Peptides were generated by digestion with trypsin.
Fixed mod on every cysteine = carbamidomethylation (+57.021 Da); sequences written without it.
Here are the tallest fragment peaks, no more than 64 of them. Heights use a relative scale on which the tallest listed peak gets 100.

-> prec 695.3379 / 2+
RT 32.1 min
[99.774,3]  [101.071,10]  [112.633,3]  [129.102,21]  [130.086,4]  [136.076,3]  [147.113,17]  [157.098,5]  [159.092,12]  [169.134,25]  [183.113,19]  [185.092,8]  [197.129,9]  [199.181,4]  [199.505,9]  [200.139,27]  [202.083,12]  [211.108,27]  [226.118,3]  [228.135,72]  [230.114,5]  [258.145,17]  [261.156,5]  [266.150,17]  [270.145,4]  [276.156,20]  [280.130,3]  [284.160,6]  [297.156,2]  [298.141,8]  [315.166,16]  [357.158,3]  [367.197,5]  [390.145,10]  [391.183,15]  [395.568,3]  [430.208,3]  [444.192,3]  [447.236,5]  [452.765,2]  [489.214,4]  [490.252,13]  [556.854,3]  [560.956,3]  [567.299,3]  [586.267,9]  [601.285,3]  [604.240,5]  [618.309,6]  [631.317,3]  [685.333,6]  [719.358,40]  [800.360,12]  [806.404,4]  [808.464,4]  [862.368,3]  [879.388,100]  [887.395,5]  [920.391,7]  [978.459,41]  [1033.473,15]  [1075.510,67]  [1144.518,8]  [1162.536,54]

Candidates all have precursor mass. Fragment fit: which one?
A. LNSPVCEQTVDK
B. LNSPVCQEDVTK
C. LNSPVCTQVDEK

Chosen: C (LNSPVCTQVDEK). How many b and y ions does each candidate match? 9 for A, 8 for B and 12 for C.

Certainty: secure
Peak assignments: 147.113 (y1) | 276.156 (y2) | 391.183 (y3) | 490.252 (y4) | 618.309 (y5) | 719.358 (y6) | 879.388 (y7) | 978.459 (y8) | 1075.510 (y9) | 1162.536 (y10) | 228.135 (b2) | 315.166 (b3) | 129.102 (y1-H2O) | 130.086 (y1-NH3) | 258.145 (y2-H2O) | 601.285 (y5-NH3) | 862.368 (y7-NH3) | 211.108 (b2-NH3) | 297.156 (b3-H2O) | 298.141 (b3-NH3) | 200.139 (a2) | 157.098 (internal SP-CO) | 169.134 (internal PV-CO) | 185.092 (internal SP) | 197.129 (internal PV) | 202.083 (internal NS) | 230.114 (internal TQ) | 266.150 (internal SPV-H2O) | 284.160 (internal SPV) | 357.158 (internal PVC) | 390.145 (internal CTQ) | 444.192 (internal SPVC) | 489.214 (internal VCTQ) | 586.267 (internal PVCTQ) | 685.333 (internal PVCTQV) | 101.071 (Imm-Q)